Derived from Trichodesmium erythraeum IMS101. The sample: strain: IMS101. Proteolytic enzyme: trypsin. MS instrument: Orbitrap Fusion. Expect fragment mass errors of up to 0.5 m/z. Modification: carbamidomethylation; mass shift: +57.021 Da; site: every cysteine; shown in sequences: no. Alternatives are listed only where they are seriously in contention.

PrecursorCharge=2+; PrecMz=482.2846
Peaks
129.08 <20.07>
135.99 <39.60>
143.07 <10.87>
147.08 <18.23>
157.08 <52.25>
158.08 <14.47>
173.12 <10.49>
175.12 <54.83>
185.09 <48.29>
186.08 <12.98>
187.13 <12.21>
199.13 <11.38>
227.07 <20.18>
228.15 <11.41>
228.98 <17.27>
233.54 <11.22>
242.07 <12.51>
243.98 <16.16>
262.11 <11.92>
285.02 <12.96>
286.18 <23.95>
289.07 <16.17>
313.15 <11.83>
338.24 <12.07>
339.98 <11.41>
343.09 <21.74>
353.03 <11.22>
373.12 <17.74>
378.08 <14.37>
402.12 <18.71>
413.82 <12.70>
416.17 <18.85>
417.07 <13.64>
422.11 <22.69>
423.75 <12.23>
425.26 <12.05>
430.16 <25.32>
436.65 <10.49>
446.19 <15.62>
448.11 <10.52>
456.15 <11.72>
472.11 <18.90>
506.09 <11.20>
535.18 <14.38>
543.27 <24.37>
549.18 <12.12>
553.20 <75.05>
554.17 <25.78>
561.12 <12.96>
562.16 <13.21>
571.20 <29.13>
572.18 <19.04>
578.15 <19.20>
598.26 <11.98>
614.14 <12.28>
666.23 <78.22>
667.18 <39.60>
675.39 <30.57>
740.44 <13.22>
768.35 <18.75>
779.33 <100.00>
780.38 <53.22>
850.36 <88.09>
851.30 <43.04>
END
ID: IAILNTYR
Reliability: 0.99
Mods: none
Chemical formula: C44H74N12O12
Monoisotopic mass: 962.5549 Da
Error: -0.3 ppm
Explained intensity: 50%
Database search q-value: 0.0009
Organism: Trichodesmium erythraeum
Order not fixed by the main ion series: N5-T6
Identified fragments: immonium Y at 135.99, a2 at 157.08, y1 at 175.12, b2 at 185.09, y2 at 338.24, y3-NH3 at 422.11, y4-H2O at 535.18, y4 at 553.20, y4 M+1 at 554.17, y5 at 666.23, y5 M+1 at 667.18, y6 at 779.33, y6 M+1 at 780.38, y7 at 850.36, y7 M+1 at 851.30